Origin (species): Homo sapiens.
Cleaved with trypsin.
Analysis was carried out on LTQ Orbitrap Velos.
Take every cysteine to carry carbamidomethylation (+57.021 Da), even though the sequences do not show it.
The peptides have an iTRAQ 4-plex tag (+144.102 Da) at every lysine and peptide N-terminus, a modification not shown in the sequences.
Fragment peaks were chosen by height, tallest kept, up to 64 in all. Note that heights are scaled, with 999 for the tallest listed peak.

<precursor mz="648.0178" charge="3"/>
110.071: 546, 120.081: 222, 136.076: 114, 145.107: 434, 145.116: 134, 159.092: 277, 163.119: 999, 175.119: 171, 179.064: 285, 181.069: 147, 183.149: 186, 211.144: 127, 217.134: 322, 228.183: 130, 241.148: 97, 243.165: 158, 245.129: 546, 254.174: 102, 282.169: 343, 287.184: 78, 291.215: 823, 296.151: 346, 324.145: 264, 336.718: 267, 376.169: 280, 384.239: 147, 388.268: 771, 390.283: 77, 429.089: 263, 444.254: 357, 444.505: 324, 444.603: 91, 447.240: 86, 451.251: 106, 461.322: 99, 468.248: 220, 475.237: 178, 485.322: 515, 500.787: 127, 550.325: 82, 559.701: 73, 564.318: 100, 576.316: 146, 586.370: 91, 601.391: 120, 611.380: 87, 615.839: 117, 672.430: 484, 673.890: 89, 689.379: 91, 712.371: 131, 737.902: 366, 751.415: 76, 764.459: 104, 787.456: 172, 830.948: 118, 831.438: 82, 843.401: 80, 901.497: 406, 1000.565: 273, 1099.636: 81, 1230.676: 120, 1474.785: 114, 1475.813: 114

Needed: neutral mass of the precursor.
Using (m/z − 1.00728) × 3, the mass is 1941.032 Da.

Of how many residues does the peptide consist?
The peptide has 14 residues.

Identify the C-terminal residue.
Lysine (K).

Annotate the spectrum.
| m/z | ion |
|---|---|
| 110.071 | H immonium |
| 120.081 | F immonium |
| 159.092 | W immonium |
| 217.134 | int(PF-28) |
| 245.129 | int(PF) |
| 254.174 | a1 |
| 282.169 | b1 |
| 291.215 | y1 |
| 336.718 | y5^2 |
| 376.169 | int(PFM) |
| 388.268 | y2 |
| 451.251 | y7^2 |
| 468.248 | b2 |
| 475.237 | int(PFMV) |
| 500.787 | y8^2 |
| 550.325 | y9^2 |
| 601.391 | y4 |
| 615.839 | y10^2 |
| 672.430 | y5 |
| 689.379 | y11^2 |
| 712.371 | b4 |
| 737.902 | y12^2 |
| 787.456 | y6 |
| 830.948 | y13^2 |
| 901.497 | y7 |
| 1000.565 | y8 |
| 1099.636 | y9 |
| 1230.676 | y10 |
| 1474.785 | y12 |

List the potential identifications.
HWPFMVVNDAGRPK (0.99)